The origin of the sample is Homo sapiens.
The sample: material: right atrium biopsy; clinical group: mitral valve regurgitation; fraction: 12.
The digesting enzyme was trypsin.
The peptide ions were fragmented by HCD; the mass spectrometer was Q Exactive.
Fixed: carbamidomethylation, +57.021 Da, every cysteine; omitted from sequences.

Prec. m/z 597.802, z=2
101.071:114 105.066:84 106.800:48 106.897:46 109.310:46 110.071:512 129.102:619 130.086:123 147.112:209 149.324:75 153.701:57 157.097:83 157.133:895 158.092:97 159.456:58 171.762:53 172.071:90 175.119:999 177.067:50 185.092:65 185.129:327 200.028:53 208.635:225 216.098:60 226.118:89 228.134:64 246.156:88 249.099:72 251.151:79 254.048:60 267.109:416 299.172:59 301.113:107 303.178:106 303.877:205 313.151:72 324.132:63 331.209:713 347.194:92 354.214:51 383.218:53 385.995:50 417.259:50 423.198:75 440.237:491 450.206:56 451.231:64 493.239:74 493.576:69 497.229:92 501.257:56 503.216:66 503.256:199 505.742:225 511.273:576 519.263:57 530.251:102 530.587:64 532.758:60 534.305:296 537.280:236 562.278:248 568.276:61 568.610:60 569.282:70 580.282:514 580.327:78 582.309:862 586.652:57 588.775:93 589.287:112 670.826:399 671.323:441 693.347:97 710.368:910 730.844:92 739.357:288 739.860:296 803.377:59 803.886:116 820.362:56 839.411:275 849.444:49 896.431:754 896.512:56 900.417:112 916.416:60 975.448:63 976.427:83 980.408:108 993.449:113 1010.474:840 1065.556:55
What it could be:
  ALNGEQAAGHAR (confident)
Elemental formula: C48H79N19O17; Monoisotopic mass: 1193.5901 Da; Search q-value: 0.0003; Protein: Signal-induced proliferation-associated protein 1 (SIPA1, Q96FS4); Order taken from the database: none
Peak annotations: 175.119 is y1 | 246.156 is y2 | 383.218 is y3 | 440.237 is y4 | 511.273 is y5 | 582.309 is y6 | 710.368 is y7 | 839.411 is y8 | 896.431 is y9 | 1010.474 is y10 | 505.742 is y10++ | 562.278 is y11++ | 185.129 is b2 | 299.172 is b3 | 158.092 is y1-NH3 | 693.347 is y7-NH3 | 993.449 is y10-NH3 | 497.229 is y10-NH3++ | 157.133 is a2 | 589.287 is precursor-NH3++ | 172.071 is internal NG | 228.134 is internal LN | 301.113 is internal NGE | 101.071 is Imm-Q | 110.071 is Imm-H